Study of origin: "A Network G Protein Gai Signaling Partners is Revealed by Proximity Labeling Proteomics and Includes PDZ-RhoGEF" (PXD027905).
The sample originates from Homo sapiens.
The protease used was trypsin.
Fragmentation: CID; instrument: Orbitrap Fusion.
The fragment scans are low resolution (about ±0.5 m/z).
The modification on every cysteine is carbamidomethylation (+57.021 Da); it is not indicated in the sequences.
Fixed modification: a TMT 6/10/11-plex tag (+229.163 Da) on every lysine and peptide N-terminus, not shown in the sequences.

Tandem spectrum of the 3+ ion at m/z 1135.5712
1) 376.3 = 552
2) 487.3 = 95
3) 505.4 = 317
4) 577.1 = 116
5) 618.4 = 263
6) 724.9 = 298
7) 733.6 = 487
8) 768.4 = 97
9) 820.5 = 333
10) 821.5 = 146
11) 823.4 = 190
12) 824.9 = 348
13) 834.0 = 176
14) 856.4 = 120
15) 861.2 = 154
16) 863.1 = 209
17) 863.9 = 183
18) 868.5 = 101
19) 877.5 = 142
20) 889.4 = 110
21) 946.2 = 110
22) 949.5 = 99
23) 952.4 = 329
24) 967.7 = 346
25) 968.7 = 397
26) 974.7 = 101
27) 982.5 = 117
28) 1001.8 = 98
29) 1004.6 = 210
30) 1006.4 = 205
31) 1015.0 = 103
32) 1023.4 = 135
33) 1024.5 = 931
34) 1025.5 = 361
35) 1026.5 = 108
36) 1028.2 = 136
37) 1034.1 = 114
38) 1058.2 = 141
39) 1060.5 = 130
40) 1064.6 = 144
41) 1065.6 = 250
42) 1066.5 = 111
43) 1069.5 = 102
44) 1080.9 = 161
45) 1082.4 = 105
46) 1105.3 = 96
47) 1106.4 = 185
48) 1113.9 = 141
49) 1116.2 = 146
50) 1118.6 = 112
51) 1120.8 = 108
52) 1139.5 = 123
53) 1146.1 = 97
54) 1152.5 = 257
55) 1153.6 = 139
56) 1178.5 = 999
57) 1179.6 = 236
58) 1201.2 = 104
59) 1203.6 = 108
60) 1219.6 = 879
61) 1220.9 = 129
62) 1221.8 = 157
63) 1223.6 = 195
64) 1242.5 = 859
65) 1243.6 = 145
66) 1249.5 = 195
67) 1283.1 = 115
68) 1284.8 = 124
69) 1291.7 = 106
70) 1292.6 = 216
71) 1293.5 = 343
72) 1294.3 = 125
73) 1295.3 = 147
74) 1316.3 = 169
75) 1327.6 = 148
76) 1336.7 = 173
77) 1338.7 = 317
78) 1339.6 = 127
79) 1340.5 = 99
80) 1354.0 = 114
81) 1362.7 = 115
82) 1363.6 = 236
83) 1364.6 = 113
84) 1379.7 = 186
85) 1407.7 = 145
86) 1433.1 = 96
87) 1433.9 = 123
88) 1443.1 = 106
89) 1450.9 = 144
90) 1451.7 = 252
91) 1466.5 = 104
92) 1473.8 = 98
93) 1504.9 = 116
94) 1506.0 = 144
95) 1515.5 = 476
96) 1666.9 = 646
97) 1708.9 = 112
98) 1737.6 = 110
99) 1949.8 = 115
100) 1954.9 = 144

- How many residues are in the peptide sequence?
  Number of residues: 27.

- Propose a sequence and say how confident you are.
  DGEYEELLNSSSISSLLDAQGFSDLEK
How sure: 0.99

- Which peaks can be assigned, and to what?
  {"1178.5": "b8", "1024.5": "y7", "1219.6": "b21²⁺", "1666.9": "b13", "376.3": "y1", "733.6": "y4", "1515.5": "b26²⁺", "968.7": "b16-H2O²⁺", "1025.5": "y7 isotope", "824.9": "b13-H2O²⁺", "967.7": "y6", "1293.5": "b22²⁺", "820.5": "y5", "952.4": "b6", "505.4": "y2", "1338.7": "y10", "618.4": "y3", "1152.5": "y8", "1451.7": "y11", "1065.6": "b7", "1179.6": "b8 isotope", "1292.6": "b9", "1006.4": "y7-H2O", "1223.6": "y9", "823.4": "b5", "1379.7": "b10", "834.0": "b13²⁺", "1336.7": "b23²⁺", "821.5": "y5 isotope", "1450.9": "b25²⁺", "877.5": "b14²⁺", "1153.6": "y8 isotope", "1339.6": "y10 isotope", "1034.1": "b17²⁺", "1066.5": "b7 isotope", "1291.7": "y22²⁺", "1466.5": "b11", "868.5": "b14-H2O²⁺", "949.5": "y6-H2O", "487.3": "y2-H2O"}

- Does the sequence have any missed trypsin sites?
  Zero missed sites.

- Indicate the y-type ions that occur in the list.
  y1, y2, y3, y4, y5, y6, y7, y8, y9, y10, y11 and y22.

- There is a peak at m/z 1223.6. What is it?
  Assignment for m/z 1223.6: y9, i.e. the last 9 residues (AQGFSDLEK), charge 1+.

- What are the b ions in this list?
  b5, b6, b7, b8, b9, b10, b11, b13, b14, b17, b21, b22, b23, b25 and b26.